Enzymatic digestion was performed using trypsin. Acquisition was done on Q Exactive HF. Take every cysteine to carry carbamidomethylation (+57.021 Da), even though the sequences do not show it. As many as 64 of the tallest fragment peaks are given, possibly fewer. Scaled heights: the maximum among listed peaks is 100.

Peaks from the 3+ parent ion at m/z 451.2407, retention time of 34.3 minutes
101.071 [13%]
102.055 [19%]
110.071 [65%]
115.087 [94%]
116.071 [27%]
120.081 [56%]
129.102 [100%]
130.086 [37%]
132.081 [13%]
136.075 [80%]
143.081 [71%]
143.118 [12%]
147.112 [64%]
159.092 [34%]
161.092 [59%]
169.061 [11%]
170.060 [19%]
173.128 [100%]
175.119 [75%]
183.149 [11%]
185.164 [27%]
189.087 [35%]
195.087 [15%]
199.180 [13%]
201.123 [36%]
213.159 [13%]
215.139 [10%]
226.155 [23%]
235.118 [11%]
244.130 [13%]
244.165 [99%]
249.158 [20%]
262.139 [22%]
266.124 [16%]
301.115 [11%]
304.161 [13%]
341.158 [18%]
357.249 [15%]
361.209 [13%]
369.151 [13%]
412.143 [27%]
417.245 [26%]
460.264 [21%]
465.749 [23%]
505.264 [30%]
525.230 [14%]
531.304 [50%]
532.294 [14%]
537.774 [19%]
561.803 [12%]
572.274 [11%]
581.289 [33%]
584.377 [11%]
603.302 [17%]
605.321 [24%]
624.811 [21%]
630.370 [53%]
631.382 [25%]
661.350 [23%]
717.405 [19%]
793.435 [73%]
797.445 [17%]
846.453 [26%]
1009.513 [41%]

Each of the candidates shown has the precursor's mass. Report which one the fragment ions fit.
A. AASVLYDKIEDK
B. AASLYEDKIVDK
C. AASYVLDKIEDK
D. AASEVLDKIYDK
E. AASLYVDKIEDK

B fits best.

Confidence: very strong
Peaks accounted for: 102.055 imm E, 115.087 a2, 129.102 y1-H2O, 130.086 y1-NH3, 136.075 imm Y, 143.081 b2, 147.112 y1, 244.130 y2-H2O, 262.139 y2, 361.209 y3, 505.264 y8 2+, 561.803 y9 2+, 584.377 y5-H2O, 603.302 b11 2+, 605.321 y10 2+, 717.405 y6, 846.453 y7, 1009.513 y8
Probable second peptide in the scan: TSSSGHYVAWVR (3+), giving 175.119 y1, 189.087 b2, 460.264 y3, 531.304 y4, 630.370 y5, 793.435 y6